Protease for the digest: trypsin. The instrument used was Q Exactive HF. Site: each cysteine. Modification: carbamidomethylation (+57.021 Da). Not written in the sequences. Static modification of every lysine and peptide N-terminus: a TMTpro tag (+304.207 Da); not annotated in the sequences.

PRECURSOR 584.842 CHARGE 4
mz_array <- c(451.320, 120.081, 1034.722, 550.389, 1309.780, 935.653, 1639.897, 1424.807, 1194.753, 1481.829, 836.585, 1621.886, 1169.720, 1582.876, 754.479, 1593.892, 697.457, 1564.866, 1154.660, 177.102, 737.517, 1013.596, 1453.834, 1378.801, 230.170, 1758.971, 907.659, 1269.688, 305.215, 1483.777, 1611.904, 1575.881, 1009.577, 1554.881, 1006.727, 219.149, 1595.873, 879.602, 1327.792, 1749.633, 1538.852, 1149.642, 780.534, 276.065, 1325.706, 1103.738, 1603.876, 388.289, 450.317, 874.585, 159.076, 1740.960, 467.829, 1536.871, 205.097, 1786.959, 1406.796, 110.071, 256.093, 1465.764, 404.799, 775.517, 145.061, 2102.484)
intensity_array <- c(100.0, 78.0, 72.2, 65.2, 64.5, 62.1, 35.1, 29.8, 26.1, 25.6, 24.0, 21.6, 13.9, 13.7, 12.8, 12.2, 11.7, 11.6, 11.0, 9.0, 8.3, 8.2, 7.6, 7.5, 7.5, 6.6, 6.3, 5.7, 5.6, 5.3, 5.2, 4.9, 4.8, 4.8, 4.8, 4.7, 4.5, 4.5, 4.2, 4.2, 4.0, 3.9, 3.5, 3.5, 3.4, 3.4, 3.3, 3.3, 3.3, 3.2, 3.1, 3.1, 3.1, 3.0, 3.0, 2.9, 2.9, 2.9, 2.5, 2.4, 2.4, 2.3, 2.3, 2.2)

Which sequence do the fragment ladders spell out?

With a charge of 4+, the precursor at m/z 584.842 amounts to 2335.339 Da as a neutral molecule.

Take water plus a proton (19.018) as the start and read the y series from the C-terminus:
y1 451.320: +432.302 = K(+304.21)
y2 550.389: +99.069 = V
y3 697.457: +147.068 = F
y4 754.479: +57.022 = G
Delta (MH+ - last y): 1581.87 = residues left unassigned

We read the b series from the N-terminus, starting from a proton (1.007):
b1 737.517: +736.510 = K(+304.21) with the terminal +304.21
b2 836.585: +99.068 = V
b3 935.653: +99.068 = V
b4 1034.722: +99.069 = V
b5 1194.753: +160.031 = C(+57.02)
b6 1309.780: +115.027 = D
b7 1424.807: +115.027 = perhaps D
b8 1481.829: +57.022 = G
b9 1582.876: +101.047 = T
b10 1639.897: +57.021 = G
b11 1786.959: +147.062 = F
Remaining mass between the last b ion and MH+ - H2O: 531.38 = a gap consistent with K(+304.21) + V

These singly charged ions give only part of the sequence: KVVVCD<115.027>GTGFVK.

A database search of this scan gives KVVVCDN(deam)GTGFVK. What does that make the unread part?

115.027: N(deam), 115.027 by calculation
Peptide mass: 2335.339 Da (calculated).

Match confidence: near certain, 99%
Identified fragments:
ion	m/z
Imm-F	120.081
int. GT	159.076
int. GF-CO	177.102
int. GF	205.097
int. CD	276.065
intact tag	305.215
y1	451.320
y2	550.389
y3	697.457
b1	737.517
y4	754.479
b2	836.585
a3	907.659
b3	935.653
a4	1006.727
b4	1034.722
b5	1194.753
b6	1309.780
b7-H2O	1406.796
b7	1424.807
a8	1453.834
b8	1481.829
a9	1554.881
b9-H2O	1564.866
b9	1582.876
a10	1611.904
b10-H2O	1621.886
b10	1639.897
a11	1758.971
b11	1786.959